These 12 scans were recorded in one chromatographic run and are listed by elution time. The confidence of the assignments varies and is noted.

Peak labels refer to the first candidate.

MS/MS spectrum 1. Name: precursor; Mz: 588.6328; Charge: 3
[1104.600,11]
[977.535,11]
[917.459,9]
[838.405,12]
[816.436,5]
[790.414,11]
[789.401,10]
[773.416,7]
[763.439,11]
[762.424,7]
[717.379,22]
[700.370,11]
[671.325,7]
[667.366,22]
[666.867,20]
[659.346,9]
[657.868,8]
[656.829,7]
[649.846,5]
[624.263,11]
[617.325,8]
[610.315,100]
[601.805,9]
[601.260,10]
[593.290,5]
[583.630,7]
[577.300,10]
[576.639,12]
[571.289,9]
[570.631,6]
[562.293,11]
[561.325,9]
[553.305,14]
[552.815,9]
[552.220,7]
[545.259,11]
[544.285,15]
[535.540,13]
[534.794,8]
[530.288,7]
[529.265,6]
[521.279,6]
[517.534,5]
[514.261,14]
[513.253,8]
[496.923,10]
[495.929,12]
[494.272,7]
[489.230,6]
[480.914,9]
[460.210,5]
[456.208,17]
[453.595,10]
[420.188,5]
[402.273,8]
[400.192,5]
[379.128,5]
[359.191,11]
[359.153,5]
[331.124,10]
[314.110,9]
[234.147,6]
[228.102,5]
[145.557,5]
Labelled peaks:
m/z 610.32: y11^2
m/z 717.38: y13^2
m/z 667.37: y12^2 M+1
m/z 666.87: y12^2
m/z 544.29: y10-H2O^2
m/z 553.31: y10^2
m/z 838.41: y16-NH3^2
m/z 545.26: b6
m/z 763.44: y7
m/z 977.54: y9
m/z 331.12: b4
m/z 789.40: y15^2
m/z 601.81: y11-NH3^2
m/z 657.87: y12-H2O^2
m/z 617.33: y6-H2O
m/z 234.15: y2
Rank 1: ADGSTINQN(+0.98)VKTTQASK
How sure: 80%
Lower-ranked matches: ADGSTIN(+0.98)QNVKTTQASK (prob. 15%)

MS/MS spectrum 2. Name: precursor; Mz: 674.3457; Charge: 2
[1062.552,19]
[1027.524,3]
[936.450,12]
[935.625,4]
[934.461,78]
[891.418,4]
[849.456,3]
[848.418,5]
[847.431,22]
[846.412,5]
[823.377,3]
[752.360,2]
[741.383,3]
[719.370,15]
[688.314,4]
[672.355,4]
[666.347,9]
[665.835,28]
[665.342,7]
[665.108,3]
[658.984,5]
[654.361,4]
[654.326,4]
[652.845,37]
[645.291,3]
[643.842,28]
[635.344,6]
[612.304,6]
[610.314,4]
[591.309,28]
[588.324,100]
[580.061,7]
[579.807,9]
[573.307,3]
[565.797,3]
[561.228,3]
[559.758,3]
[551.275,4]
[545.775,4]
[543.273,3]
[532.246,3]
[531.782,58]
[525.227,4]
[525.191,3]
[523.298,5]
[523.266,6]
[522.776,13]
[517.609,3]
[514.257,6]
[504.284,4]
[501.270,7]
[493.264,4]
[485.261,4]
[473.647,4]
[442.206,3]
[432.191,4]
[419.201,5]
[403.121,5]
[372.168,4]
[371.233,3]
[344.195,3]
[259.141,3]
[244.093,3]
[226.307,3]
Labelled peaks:
m/z 588.32: y10^2
m/z 934.46: y8
m/z 531.78: y9^2
m/z 665.84: precursor-NH3^2
m/z 591.31: y5
m/z 847.43: y7
m/z 1062.55: y9
m/z 719.37: y6
m/z 522.78: y9-H2O^2
m/z 579.81: y10-NH3^2
m/z 665.34: precursor-H2O^2
m/z 501.27: b4
m/z 612.30: b5-NH3
m/z 523.27: y9-NH3^2
m/z 504.28: y4
m/z 344.20: internal-KSQ
m/z 259.14: y2-NH3
m/z 573.31: y5-H2O
Rank 1: (+43.01)-EIKSQQSEVTR
How sure: 80%
Lower-ranked matches: nothing close

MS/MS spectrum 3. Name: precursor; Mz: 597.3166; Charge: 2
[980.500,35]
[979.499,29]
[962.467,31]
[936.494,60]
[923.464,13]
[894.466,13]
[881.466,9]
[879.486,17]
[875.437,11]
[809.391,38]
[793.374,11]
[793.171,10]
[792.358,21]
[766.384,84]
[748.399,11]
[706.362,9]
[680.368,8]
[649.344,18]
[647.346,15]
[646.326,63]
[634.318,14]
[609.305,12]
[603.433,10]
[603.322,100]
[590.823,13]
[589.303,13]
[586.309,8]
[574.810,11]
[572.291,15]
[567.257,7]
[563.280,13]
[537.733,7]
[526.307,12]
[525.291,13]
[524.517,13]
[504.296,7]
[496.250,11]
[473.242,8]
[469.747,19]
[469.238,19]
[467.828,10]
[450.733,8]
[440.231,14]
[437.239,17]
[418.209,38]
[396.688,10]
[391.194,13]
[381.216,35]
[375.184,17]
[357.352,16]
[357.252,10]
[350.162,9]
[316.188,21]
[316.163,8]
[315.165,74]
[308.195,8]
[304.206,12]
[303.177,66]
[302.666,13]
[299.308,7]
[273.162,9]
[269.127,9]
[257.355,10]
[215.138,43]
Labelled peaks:
m/z 303.18: y2
m/z 646.33: y5
m/z 215.14: b2
m/z 809.39: y6
m/z 418.21: y3
m/z 980.50: y8 M+1
m/z 962.47: y8-NH3
m/z 979.50: y8
m/z 792.36: y6-NH3
m/z 589.30: y4
m/z 391.19: internal-GLYG
m/z 396.69: y6-NH3^2
Rank 1: TLGLYGK(+43.01)DQR
How sure: 90%
Lower-ranked matches: nothing close

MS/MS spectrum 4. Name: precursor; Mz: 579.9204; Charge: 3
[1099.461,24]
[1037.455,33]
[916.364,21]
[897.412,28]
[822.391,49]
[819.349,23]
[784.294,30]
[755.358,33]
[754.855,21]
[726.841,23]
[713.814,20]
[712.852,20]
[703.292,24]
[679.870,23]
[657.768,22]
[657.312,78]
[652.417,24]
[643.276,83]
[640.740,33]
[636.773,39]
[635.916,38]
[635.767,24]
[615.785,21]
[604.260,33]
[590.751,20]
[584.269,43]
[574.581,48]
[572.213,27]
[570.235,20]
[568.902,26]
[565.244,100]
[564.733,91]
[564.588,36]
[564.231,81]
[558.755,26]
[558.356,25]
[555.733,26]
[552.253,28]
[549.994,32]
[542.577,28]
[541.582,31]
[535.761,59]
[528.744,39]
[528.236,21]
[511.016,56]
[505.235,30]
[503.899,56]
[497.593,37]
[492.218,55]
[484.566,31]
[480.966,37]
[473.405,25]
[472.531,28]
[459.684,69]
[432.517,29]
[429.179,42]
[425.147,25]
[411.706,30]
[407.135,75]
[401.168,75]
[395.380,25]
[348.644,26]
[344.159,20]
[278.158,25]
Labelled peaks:
m/z 564.73: b10^2 M+1
m/z 564.23: b10^2
m/z 657.31: y10^2
m/z 401.17: b7^2
m/z 407.14: b4-H2O
m/z 822.39: y6
m/z 541.58: y13^3
m/z 411.71: y6^2
m/z 784.29: b7-NH3
m/z 425.15: b4
m/z 278.16: y2
m/z 916.36: b8
Rank 1: N(+0.98)DGHYRGDPNWFMK
How sure: 45%
Lower-ranked matches: nothing close

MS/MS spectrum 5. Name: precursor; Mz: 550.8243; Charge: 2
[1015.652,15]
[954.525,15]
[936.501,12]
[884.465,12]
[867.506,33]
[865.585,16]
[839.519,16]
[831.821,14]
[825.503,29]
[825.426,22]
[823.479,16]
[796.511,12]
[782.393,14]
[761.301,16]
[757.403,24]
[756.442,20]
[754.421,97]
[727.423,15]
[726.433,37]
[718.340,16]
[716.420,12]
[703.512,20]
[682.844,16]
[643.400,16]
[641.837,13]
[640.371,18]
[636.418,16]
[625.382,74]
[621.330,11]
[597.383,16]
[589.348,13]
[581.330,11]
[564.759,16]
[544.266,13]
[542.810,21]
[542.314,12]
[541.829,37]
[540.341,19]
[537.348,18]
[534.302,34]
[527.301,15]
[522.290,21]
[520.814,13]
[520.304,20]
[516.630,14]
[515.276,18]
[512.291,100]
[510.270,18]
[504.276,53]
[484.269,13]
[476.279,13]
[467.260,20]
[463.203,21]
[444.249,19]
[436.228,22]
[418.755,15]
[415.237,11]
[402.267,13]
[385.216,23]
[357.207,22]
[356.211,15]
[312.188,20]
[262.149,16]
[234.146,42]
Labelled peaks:
m/z 512.29: b4
m/z 754.42: b6
m/z 625.38: b5
m/z 234.15: y2
m/z 541.83: precursor-H2O^2
m/z 867.51: b7
m/z 597.38: a5
m/z 954.53: b8
m/z 476.28: y4
m/z 589.35: y5
m/z 542.31: precursor-NH3^2
Rank 1: (+43.01)-ARLQLELSK
How sure: 60%
Lower-ranked matches: nothing close

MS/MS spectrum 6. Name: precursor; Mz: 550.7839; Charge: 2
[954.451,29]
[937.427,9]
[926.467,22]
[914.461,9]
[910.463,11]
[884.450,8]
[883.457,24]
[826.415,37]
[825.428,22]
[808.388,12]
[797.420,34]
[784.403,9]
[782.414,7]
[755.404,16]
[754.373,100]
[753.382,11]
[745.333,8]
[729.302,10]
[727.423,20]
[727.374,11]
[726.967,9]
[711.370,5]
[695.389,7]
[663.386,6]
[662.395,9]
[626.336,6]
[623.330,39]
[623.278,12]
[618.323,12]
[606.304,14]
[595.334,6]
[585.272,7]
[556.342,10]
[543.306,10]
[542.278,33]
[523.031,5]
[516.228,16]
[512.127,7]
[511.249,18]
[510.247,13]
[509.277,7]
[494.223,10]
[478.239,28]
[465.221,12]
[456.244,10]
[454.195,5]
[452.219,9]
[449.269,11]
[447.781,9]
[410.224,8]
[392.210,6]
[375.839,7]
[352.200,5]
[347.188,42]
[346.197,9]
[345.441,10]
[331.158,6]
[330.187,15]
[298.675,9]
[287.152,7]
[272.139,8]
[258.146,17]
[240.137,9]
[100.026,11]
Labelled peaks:
m/z 754.37: b5
m/z 347.19: b2
m/z 623.33: b4
m/z 542.28: precursor-NH3^2
m/z 954.45: b7
m/z 478.24: y4
m/z 258.15: y2-H2O
m/z 606.30: b4-NH3
m/z 510.25: b3
m/z 808.39: b6-NH3
m/z 937.43: b7-NH3
m/z 287.15: y5-H2O^2
m/z 595.33: a4
Rank 1: (+43.01)-FRYLMAEK
How sure: 55%
Lower-ranked matches: nothing close

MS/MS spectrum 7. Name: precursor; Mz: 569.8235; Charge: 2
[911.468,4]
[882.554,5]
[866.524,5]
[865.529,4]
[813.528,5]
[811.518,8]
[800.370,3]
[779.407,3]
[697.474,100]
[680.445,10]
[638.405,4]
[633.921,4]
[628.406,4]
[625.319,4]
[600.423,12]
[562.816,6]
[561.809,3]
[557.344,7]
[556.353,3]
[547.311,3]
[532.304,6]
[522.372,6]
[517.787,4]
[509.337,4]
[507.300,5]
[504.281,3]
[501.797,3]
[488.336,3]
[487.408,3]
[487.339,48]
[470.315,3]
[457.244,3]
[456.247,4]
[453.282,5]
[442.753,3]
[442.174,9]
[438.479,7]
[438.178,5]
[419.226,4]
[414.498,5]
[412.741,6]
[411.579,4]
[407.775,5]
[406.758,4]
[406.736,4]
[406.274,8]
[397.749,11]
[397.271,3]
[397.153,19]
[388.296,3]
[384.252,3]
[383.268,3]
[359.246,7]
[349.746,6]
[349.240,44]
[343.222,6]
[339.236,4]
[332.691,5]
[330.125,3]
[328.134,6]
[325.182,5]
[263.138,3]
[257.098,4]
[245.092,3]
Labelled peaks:
m/z 697.47: y6
m/z 487.34: y4
m/z 349.24: y6^2
m/z 600.42: y5
m/z 397.75: y7-NH3^2
m/z 680.45: y6-NH3
m/z 442.17: b4
m/z 811.52: y7
m/z 359.25: y3
m/z 328.13: b3
m/z 882.55: y8
m/z 453.28: internal-NPIK
m/z 257.10: b2
m/z 865.53: y8-NH3
m/z 470.32: y4-NH3
Rank 1: C(+39.99)IANPIKLAR
How sure: 75%
Lower-ranked matches: nothing close

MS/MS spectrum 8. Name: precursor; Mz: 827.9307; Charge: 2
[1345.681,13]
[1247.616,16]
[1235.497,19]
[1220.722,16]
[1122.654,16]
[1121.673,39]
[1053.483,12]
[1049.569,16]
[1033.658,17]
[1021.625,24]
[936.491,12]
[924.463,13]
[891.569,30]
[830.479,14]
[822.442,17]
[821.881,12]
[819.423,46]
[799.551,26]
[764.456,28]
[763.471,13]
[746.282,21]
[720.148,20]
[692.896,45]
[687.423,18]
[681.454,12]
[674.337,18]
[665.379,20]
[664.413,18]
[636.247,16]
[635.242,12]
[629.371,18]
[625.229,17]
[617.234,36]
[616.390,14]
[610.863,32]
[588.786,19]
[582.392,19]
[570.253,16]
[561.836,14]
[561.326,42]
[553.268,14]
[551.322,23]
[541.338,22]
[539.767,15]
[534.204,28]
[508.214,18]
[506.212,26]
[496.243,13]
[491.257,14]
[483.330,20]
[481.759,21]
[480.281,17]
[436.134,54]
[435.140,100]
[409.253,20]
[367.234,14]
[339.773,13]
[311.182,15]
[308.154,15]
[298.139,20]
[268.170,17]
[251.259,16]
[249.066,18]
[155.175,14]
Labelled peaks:
m/z 435.14: b3
m/z 819.42: precursor-NH3^2
m/z 561.33: y10^2
m/z 1121.67: y10
m/z 617.23: b5-H2O
m/z 610.86: y11^2
m/z 891.57: y8
m/z 534.20: b4
m/z 551.32: y5
m/z 746.28: b6-H2O
m/z 664.41: y6
m/z 480.28: y4
m/z 1220.72: y11
m/z 763.47: y7
m/z 1345.68: b12
m/z 635.24: b5
Rank 1: C(+57.02)Q(-17.03)YVTEKVLAAVYK
How sure: 75%
Lower-ranked matches: nothing close

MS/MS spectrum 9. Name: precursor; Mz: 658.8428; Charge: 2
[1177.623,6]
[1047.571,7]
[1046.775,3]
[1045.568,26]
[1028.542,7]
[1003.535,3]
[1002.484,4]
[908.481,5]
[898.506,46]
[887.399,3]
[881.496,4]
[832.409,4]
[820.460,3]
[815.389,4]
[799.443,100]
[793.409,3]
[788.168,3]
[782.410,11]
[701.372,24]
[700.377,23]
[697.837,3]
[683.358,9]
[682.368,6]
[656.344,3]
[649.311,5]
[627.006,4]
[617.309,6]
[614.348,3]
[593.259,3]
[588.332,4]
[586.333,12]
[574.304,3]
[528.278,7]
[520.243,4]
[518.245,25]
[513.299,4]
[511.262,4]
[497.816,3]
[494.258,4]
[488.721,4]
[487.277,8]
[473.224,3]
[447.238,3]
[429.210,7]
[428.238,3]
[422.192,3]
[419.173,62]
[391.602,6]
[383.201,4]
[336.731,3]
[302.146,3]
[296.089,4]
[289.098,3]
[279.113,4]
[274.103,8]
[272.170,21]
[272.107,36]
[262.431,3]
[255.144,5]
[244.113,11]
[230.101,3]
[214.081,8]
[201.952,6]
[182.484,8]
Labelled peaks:
m/z 799.44: y7
m/z 419.17: b3
m/z 898.51: y8
m/z 272.11: b2
m/z 1045.57: y9
m/z 518.25: b4
m/z 700.38: y6
m/z 272.17: y2
m/z 586.33: y5
m/z 782.41: y7-NH3
m/z 244.11: a2
m/z 683.36: y6-NH3
m/z 1028.54: y9-NH3
m/z 429.21: internal-VNTN
m/z 617.31: b5
m/z 682.37: y6-H2O
m/z 255.14: y2-NH3
m/z 881.50: y8-NH3
m/z 815.39: b7-NH3
m/z 832.41: b7
Rank 1: (+43.01)-PMFVVNTNVPR
How sure: 90%
Lower-ranked matches: nothing close

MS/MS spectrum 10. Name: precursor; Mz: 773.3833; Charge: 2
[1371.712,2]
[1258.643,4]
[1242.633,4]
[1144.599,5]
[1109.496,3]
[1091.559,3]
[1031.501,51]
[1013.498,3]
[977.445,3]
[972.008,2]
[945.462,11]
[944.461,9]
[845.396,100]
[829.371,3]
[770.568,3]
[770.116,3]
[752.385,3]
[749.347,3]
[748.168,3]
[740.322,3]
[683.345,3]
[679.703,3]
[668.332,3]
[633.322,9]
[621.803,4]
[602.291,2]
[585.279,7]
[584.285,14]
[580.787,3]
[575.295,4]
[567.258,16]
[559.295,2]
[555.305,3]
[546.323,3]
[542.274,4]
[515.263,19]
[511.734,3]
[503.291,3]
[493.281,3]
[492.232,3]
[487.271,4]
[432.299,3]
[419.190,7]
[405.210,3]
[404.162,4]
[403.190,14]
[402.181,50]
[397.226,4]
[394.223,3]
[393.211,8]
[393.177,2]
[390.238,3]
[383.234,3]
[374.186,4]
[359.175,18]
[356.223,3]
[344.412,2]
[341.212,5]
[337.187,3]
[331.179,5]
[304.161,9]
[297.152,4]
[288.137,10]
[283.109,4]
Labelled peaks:
m/z 845.40: y7
m/z 1031.50: y9
m/z 402.18: b3
m/z 515.26: b4
m/z 584.29: b5-H2O
m/z 288.14: b2
m/z 633.32: y5
m/z 944.46: y8
m/z 304.16: y2
m/z 419.19: y3
m/z 585.28: b5-NH3
m/z 1144.60: y10
m/z 487.27: a4
m/z 1258.64: y11
m/z 374.19: a3
m/z 1013.50: y9-H2O
m/z 683.35: b6-H2O
m/z 602.29: b5
m/z 1371.71: y12
Rank 1: (+43.01)-MINLSVPDTIDER
How sure: 90%
Lower-ranked matches: nothing close

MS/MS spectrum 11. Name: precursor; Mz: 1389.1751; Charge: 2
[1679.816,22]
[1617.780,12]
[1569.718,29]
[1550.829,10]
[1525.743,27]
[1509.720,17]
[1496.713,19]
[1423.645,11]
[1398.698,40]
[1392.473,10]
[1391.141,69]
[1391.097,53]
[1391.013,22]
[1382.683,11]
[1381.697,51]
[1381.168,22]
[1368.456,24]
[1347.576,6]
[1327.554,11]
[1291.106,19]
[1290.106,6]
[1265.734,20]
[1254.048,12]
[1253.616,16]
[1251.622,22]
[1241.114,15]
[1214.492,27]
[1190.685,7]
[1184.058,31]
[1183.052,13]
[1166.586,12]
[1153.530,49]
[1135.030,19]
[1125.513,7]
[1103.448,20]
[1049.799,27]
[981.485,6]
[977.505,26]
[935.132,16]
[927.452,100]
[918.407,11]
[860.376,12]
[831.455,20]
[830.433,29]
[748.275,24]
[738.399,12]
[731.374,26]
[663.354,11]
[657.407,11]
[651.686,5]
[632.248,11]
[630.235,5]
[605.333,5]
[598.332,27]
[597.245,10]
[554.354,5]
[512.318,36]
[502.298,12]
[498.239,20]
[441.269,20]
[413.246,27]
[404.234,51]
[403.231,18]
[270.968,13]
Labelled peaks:
m/z 927.45: b9
m/z 1153.53: b11
m/z 512.32: b5
m/z 830.43: y7
m/z 413.25: b4
m/z 1525.74: y12
m/z 598.33: y5-H2O
m/z 731.37: y6
m/z 977.51: y8
m/z 403.23: y3
m/z 1509.72: b14-H2O
m/z 1183.05: y20^2
m/z 502.30: y4
m/z 1290.11: y22^2
Rank 1: VVVDVGQDDPEVQFSWFVDNVEVR
How sure: 90%
Lower-ranked matches: nothing close

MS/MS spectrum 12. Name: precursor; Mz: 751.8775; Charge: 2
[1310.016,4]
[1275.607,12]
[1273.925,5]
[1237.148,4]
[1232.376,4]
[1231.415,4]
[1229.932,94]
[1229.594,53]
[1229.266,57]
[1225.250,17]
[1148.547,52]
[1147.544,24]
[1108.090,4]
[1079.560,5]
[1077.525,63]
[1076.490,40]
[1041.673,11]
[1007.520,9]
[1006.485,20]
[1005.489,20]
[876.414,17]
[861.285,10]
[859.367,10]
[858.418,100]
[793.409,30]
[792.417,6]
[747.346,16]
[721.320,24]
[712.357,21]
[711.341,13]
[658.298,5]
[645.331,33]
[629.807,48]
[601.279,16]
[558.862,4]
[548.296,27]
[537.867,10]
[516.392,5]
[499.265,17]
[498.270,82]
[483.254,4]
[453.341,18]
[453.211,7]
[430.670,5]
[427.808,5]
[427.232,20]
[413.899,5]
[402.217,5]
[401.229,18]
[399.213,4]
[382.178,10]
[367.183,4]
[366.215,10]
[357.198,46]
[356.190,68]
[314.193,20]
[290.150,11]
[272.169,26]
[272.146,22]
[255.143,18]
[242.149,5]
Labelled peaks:
m/z 858.42: y6
m/z 498.27: b5
m/z 356.19: b3
m/z 629.81: y10-NH3^2
m/z 645.33: b6
m/z 272.17: y2
m/z 1147.54: y9
m/z 427.23: b4
m/z 1005.49: y7
m/z 1006.49: y7 M+1
m/z 255.14: y2-NH3
m/z 711.34: y5
m/z 1275.61: y10
m/z 290.15: internal-AAF
m/z 792.42: b7
Rank 1: (+43.01)-AIQAAFFYFEPR
How sure: 90%
Lower-ranked matches: nothing close

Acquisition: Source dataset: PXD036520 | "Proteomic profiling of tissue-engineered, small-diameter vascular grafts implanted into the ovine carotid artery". Origin (species): Ovis aries. Proteomic profiling of biodegradable small-diameter tissue-engineered vascular grafts explanted from the sheep carotid artery after long-term implantation, to find molecular signatures of graft remodelling or failure. Grafts are compared with intact contralateral carotid arteries from the same animals. The protease used was trypsin. Spectra from timsTOF Pro.